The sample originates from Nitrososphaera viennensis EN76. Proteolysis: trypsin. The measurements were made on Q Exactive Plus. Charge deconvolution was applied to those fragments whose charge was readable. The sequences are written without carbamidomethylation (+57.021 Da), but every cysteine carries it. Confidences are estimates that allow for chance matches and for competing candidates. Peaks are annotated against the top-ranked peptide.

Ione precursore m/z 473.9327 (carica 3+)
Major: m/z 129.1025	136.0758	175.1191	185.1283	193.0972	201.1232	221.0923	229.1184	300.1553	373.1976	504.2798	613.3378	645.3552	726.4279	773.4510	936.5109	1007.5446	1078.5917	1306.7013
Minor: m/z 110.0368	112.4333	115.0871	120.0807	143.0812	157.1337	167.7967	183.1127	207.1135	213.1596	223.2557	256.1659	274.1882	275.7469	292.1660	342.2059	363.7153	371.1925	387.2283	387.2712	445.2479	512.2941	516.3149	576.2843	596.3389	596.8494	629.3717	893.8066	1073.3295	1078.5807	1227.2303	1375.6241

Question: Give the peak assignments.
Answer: 175.1191: y(1); 274.1882: y(2); 387.2712: y(3); 516.3149: y(4); 645.3552: y(5); 773.4510: y(6); 387.2283: y(6) 2+; 936.5109: y(7); 1007.5446: y(8); 504.2798: y(8) 2+; 1078.5917: y(9); 596.3389: y(10) 2+; 1306.7013: y(11); 229.1184: b(2); 342.2059: b(3); 201.1232: a(2); 115.0871: internal-AA-CO; 143.0812: internal-AA; 157.1337: internal-LA-CO; 185.1283: internal-LA; 213.1596: internal-LV; 256.1659: internal-LAA; 292.1660: internal-YK; 300.1553: internal-DLA; 371.1925: internal-DLAA; 136.0758: Y immonium

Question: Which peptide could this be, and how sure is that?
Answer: IDLAAYKEELVR
Confidence: 99%
Close rivals: none in contention

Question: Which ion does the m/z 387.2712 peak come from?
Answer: What appears at m/z 387.2712 is y(3), namely the last 3 residues (LVR), charge 1+.